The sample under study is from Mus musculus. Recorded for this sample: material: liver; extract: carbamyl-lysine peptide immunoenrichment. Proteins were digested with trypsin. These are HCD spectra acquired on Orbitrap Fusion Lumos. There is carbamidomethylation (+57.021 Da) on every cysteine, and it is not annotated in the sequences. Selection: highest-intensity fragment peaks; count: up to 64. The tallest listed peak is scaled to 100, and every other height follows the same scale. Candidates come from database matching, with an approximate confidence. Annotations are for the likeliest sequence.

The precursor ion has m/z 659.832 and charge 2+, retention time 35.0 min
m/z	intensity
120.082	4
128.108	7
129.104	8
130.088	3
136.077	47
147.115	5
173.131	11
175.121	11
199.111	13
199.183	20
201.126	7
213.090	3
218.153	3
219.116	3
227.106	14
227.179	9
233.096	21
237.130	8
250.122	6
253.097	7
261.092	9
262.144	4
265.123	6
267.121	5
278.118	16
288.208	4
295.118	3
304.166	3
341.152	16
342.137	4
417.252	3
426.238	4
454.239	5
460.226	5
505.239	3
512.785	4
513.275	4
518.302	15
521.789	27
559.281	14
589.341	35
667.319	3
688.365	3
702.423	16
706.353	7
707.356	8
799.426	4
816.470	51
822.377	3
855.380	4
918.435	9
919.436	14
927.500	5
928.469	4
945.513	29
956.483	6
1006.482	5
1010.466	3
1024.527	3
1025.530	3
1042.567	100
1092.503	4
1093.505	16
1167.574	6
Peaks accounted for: 147.115 -> y_1, 218.153 -> y_2, 559.281 -> y_5, 706.353 -> y_6, 918.435 -> y_8, 1092.503 -> y_10, 227.179 -> b_2, 129.104 -> y_1-H2O, 130.088 -> y_1-NH3, 201.126 -> y_2-NH3, 199.183 -> a_2, 120.082 -> imm. F
Plausible peptides:
#1 LLSSPDFPEDAK (leaning)